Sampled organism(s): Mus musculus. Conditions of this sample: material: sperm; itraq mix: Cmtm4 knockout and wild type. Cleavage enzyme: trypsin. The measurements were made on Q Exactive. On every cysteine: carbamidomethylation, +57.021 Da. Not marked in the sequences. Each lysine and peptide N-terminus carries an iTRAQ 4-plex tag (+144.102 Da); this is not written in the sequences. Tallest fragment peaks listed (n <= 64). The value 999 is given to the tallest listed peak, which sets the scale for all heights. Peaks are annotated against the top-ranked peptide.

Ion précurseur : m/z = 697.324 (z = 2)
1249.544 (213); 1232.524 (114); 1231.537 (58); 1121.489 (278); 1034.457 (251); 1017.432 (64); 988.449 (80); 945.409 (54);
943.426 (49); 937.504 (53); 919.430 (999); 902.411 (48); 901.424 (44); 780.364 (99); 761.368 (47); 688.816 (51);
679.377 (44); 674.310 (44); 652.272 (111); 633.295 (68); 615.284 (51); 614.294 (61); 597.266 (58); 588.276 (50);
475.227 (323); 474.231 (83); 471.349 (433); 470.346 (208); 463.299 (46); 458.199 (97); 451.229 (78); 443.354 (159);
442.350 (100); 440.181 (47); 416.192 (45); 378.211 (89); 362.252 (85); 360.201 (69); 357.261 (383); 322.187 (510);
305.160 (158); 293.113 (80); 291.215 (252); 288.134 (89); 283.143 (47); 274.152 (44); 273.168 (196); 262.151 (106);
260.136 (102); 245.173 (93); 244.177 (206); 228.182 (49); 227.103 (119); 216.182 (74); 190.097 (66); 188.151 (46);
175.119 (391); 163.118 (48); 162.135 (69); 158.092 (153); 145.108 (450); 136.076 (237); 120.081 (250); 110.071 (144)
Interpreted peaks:
y(1): 175.119
y(2): 322.187
y(3): 451.229
y(4): 614.294
y(5): 761.368
y(7): 919.430
y(8): 1034.457
y(9): 1121.489
b(1): 273.168
b(2): 360.201
b(3): 475.227
b(5): 633.295
b(6): 780.364
b(7): 943.426
y(1)-NH3: 158.092
y(2)-NH3: 305.160
y(4)-NH3: 597.266
y(7)-H2O: 901.424
y(7)-NH3: 902.411
y(8)-NH3: 1017.432
b(3)-NH3: 458.199
b(5)-H2O: 615.284
a(1): 245.173
precursor-NH3++: 688.816
YE internal: 293.113
FYE internal: 440.181
F immonium: 120.081
Y immonium: 136.076
tag ion: 145.108
Candidates:
1. QSN[Deamidated]GTFYEFR (prob. 0.99)
Cleavages seen: 8 of 9 | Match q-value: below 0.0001 | Species: Mus musculus | Precursor neutral mass: 1392.633 Da